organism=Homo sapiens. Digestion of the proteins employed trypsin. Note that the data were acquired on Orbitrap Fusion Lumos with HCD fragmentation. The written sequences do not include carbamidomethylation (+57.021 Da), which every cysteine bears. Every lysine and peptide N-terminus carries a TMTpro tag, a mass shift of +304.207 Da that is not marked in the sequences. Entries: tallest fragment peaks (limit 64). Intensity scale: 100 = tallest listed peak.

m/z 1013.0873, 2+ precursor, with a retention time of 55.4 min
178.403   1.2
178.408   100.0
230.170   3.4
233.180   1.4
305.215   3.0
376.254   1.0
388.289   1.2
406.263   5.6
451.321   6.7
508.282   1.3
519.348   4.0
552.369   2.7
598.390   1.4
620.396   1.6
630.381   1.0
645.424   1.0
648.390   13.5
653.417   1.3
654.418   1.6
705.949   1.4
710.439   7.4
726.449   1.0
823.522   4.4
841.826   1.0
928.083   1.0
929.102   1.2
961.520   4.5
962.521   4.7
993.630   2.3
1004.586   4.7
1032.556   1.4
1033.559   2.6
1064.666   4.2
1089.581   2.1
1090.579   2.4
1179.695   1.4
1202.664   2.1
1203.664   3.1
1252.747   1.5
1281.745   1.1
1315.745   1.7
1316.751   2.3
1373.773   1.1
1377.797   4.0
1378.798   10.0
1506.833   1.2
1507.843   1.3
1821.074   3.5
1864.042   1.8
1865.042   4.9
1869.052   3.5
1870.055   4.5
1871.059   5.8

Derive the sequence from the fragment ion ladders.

Neutral mass 2024.160 Da (precursor m/z 1013.0873, 2+).

y series, read from the C-terminus, beginning at water plus a proton (19.018):
y1 451.321: +432.303 = K(+304.21)
y2 552.369: +101.048 = T
y3 653.417: +101.048 = T
y4 710.439: +57.022 = G
y5 823.522: +113.083 = L/I
y7 993.630: +170.108 = a mass that would fit A + V, or G + L/I
y8 1064.666: +71.036 = A
y9 1179.695: +115.029 = D
y11 1377.797: +198.102 = a mass that would fit P + T
y12 1506.833: +129.036 = E
From the final y ion to the whole peptide (MH+): 518.33 = a mass that would fit L/I + T, after taking off the terminal +304.21

The b series is read from the N-terminus and starts from a proton (1.007):
b1 406.263: +405.256 = T with the terminal +304.21
b2 519.348: +113.085 = L/I
b3 648.390: +129.042 = E
b 961.520: +313.130 = an unresolved gap
b 1032.556: +71.036 = A
b 1089.581: +57.025 = G
b 1202.664: +113.083 = L/I
b 1315.745: +113.081 = L/I

These singly charged ions give only part of the sequence: TLE(198.102 Da)DAGLLGTTK. L = Leu or Ile.

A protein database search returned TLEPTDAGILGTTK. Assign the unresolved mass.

The gap of 198.102 is PT, calculated 198.100.
The peptide's calculated mass is 2024.165 Da.

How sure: 99%
Matched peaks: 648.390 = b3, 710.439 = y4, 451.321 = y1, 406.263 = b1, 962.521 = b6 isotope, 1004.586 = precursor-17^2, 961.520 = b6, 823.522 = y5, 1064.666 = y8, 519.348 = b2, 1377.797 = y11, 1203.664 = b9 isotope, 305.215 = whole tag, 552.369 = y2, 1090.579 = b8 isotope, 1316.751 = b10 isotope, 993.630 = y7, 1089.581 = b8, 1202.664 = b9, 1315.745 = b10, 620.396 = a3, 1179.695 = y9, 1032.556 = b7, 653.417 = y3, 1507.843 = y12 isotope, 1506.833 = y12, 630.381 = b3-18